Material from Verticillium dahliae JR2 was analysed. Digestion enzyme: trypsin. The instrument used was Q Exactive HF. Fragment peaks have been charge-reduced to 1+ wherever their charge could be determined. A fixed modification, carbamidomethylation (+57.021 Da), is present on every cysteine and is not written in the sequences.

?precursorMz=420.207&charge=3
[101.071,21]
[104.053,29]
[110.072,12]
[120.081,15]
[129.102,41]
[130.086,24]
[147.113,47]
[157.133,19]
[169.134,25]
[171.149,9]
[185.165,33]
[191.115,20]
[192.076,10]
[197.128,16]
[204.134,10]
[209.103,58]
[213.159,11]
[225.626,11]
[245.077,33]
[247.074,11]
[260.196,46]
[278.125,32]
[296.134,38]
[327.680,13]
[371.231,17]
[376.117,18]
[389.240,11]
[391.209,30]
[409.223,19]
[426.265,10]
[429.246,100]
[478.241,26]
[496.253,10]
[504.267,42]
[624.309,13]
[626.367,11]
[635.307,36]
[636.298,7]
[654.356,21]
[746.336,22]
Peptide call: AHSISQMDELK, 0.99
Matched intensity: 65% | Stretches of unproven order: A1-H2
Matched peaks: Imm-Q at 101.07, Imm-M at 104.05, Imm-H at 110.07, y1-H2O at 129.10, y1-NH3 at 130.09, y1 at 147.11, b2 at 209.10, int. DE at 245.08, int. MD at 247.07, y2 at 260.20, b3-H2O at 278.13, b3 at 296.13, y3-H2O at 371.23, int. MDE at 376.12, y3 at 389.24, b4-H2O at 391.21, b4 at 409.22, b5-H2O at 478.24, b5 at 496.25, y4 at 504.27, b6 at 624.31, y5 at 635.31, y6-NH3 at 746.34